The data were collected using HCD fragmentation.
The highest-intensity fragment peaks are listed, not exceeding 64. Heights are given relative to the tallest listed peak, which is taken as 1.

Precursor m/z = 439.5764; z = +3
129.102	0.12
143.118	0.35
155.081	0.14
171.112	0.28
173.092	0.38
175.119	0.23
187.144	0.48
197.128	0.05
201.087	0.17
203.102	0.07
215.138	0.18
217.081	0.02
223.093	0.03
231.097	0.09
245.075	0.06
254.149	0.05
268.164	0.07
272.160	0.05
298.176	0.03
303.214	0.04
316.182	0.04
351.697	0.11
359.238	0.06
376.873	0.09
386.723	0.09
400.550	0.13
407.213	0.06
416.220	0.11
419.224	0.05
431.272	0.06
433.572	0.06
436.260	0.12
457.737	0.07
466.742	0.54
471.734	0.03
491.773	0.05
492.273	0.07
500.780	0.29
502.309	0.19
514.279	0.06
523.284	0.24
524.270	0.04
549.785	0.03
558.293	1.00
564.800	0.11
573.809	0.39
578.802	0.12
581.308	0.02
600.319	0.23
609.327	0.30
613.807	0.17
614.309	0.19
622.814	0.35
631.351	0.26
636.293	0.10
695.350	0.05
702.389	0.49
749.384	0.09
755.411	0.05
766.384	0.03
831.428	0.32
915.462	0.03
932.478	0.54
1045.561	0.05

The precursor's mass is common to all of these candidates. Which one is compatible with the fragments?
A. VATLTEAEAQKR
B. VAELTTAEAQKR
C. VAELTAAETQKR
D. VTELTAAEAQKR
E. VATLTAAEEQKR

Choice A, VATLTEAEAQKR. A count of matched b and y ions gives 18 for A, 12 for B, 7 for C, 9 for D and 13 for E.

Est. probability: 0.99
Peak identities: 175.119 = y1, 303.214 = y2, 431.272 = y3, 502.309 = y4, 631.351 = y5, 316.182 = y5++, 702.389 = y6, 351.697 = y6++, 831.428 = y7, 416.220 = y7++, 932.478 = y8, 466.742 = y8++, 1045.561 = y9, 523.284 = y9++, 573.809 = y10++, 609.327 = y11++, 171.112 = b2, 272.160 = b3, 407.213 = y7-H2O++, 457.737 = y8-H2O++, 514.279 = y9-H2O++, 564.800 = y10-H2O++, 600.319 = y11-H2O++, 254.149 = b3-H2O, 143.118 = a2, 433.572 = precursor-H2O+++, 155.081 = int AT-H2O, 173.092 = int AT, 187.144 = int TL-CO, 197.128 = int TL-H2O, 201.087 = int EA, 203.102 = int TE-CO, 215.138 = int TL, 231.097 = int TE